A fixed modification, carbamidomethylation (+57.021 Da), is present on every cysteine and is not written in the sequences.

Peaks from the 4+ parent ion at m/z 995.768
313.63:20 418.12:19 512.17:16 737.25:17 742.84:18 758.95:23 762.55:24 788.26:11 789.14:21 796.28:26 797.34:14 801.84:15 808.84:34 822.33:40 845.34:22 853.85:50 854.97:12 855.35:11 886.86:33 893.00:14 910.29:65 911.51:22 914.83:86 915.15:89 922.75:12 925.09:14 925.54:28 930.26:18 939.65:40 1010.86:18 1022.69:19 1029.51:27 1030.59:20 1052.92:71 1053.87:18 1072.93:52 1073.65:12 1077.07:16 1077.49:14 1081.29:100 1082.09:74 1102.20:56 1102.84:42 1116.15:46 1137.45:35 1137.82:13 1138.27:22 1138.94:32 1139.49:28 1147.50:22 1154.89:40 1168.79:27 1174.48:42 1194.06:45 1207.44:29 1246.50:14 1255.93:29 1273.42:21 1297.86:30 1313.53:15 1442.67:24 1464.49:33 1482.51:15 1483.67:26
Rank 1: SFLESLGSDQAKDSQLIGQFGVGFYSAFIVADKVTVR
ID confidence: probable
Modified residues: none | Molecular formula: C181H279N45O56 | Calculated mass: 3979.0367 Da | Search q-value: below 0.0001 | Observed mass: 3979.043 Da | Residues the ladder does not order: S1-E4, S5-L6, G7-Q15, Q19-F20, G21-V22, G23-A27, F28-V30, A31-R37
Peaks accounted for: 788.26: y7 | 1147.50: y10 | 915.15: y17++ | 1052.92: y19++ | 1081.29: y20++ | 1137.45: y21++ | 758.95: y21+++ | 1194.06: y22++ | 1102.20: y31+++ | 1168.79: y33+++ | 853.85: b16++ | 1154.89: b22++ | 1246.50: b12-NH3

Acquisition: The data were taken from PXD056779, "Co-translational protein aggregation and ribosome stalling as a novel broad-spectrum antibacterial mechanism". The sample material stems from Escherichia coli. Sample conditions: material: cells. The digestion used trypsin. Recorded on LTQ Orbitrap Elite. Fragment tolerance: 0.5 m/z.